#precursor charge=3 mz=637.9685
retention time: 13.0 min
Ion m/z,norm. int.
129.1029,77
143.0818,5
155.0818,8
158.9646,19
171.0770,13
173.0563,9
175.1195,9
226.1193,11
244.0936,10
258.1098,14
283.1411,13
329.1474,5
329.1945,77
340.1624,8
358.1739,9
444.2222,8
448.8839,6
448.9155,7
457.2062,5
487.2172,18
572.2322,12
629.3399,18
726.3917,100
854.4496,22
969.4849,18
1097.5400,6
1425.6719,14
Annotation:
- 175.12: y1
- 329.19: y3
- 444.22: y4
- 629.34: y6
- 726.39: y7
- 854.45: y9
- 969.48: y10
- 1097.54: y12
- 1425.67: y16
- 173.06: b2
- 358.17: b4
- 487.22: b5
- 329.15: b7^2
- 283.14: b3-H2O
- 340.16: b4-H2O
- 171.08: b4-NH3^2
- 155.08: int. PG
- 226.12: int. GAP
- 244.09: int. GAD
- 258.11: int. P(ox)GS
- 457.21: int. P(ox)GSAGA
Top hit: GDKGEP(ox)GSAGADGAPGKDGPR (70%)

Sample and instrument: The material is from Equus caballus. The sample: material: superficial digital flexor tendon interfascicular matrix. For digestion, trypsin was used. Analysis was carried out on Q Exactive.